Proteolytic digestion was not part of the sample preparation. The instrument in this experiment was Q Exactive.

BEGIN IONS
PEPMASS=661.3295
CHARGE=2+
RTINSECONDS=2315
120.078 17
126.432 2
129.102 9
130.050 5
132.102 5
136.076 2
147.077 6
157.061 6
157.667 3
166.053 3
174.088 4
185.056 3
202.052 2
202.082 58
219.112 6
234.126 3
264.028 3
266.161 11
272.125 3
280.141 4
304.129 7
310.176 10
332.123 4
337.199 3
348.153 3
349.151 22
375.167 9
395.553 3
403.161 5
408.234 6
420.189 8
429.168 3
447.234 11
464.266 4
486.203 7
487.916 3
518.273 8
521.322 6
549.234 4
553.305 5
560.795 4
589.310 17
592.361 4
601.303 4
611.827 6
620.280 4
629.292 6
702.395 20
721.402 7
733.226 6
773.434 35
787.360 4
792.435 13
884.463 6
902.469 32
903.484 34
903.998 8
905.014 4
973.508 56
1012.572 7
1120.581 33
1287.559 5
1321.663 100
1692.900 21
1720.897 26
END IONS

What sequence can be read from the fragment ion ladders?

The precursor appears at m/z 661.3295 with charge 2+; its neutral mass is 1320.644 Da.

y ladder (C-terminus first), start = water + proton (19.018):
y2 310.176: +291.158 = perhaps K + Y (order unknown)
y3 447.234: +137.058 = H
y4 518.273: +71.039 = A
y5 589.310: +71.037 = A
y6 702.395: +113.085 = L/I
y7 773.434: +71.039 = A
y8 902.469: +129.035 = E
y9 973.508: +71.039 = A
y10 1120.581: +147.073 = F
How far from the last y ion to MH+? 201.07 = perhaps N + S (order unknown)

The b ions, taken from the N-terminus, build up from a proton (1.007):
b2 202.082: +201.075 = perhaps N + S (order unknown)
b3 349.151: +147.069 = F
b4 420.189: +71.038 = A
b5 549.234: +129.045 = E

Combined: [201.075]FAEALAAH[291.158]. These steps give only the mass of each gap. Each L may be isoleucine.

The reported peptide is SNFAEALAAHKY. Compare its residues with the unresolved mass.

201.075: SN, 201.075 by calculation
291.158: KY, 291.158 by calculation
Peptide mass: 1320.646 Da (calculated).

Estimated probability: 0.99
Peaks accounted for:
F immonium: 120.078
Y immonium: 136.076
a2: 174.088
b2-NH3: 185.056
b2: 202.082
internal-FA: 219.112
internal-HK: 266.161
internal-AEA: 272.125
internal-AAH: 280.141
y2: 310.176
b3-NH3: 332.123
internal-AHK: 337.199
internal-FAE: 348.153
b3: 349.151
b4-NH3: 403.161
internal-AAHK: 408.234
b4: 420.189
y3: 447.234
y4: 518.273
b5: 549.234
y10++: 560.795
y5: 589.310
y6: 702.395
y7: 773.434
b8-NH3: 787.360
y8-H2O: 884.463
y8: 902.469
y9: 973.508
y10: 1120.581
prec: 1321.663